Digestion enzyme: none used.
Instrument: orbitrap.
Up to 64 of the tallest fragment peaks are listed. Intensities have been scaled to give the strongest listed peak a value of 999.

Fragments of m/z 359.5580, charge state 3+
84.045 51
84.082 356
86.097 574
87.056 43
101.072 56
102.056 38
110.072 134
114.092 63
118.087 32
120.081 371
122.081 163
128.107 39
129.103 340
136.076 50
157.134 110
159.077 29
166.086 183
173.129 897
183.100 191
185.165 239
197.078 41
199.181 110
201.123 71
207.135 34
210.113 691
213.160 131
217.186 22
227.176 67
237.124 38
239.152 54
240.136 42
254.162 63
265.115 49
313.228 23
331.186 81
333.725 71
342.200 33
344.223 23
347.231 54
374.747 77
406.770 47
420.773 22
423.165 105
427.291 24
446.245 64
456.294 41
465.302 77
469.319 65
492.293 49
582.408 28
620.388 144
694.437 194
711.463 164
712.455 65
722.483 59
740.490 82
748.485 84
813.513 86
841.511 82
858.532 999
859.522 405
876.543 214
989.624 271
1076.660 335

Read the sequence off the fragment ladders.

Neutral mass 1075.652 Da (precursor m/z 359.5580, 3+).

y ions read from the C-terminal end; the starting point is water plus a proton (19.018):
y1 166.086: +147.068 = F
y2 237.124: +71.038 = A
y4 492.293: +255.169 = possibly R + V (order not shown)
y5 620.388: +128.095 = K
y6 748.485: +128.097 = K
y7 876.543: +128.058 = Q
y8 989.624: +113.081 = L/I
Intact peptide (MH+) less the final y ion: 87.04 = S

That gives SLQKK<255.169>AF; these steps do not settle the rest. Any L could be I.

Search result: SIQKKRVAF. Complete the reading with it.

Gap 255.169 -> RV (255.170)
The whole peptide comes to 1075.650 Da, against 1075.652 measured.

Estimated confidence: 99%
Peak labels:
imm. Q-NH3	84.045
imm. K-NH3	84.082
imm. L/I	86.097
imm. Q	101.072
imm. F	120.081
y(1)+	166.086
a(2)+	173.129
b(2)+	201.123
y(2)+	237.124
y(6)++	374.747
b(7)++	420.773
b(8)++	456.294
y(4)+	492.293
y(5)+	620.388
y(6)+	748.485
y(7)-NH3+	859.522
y(7)+	876.543
y(8)+	989.624
p+	1076.660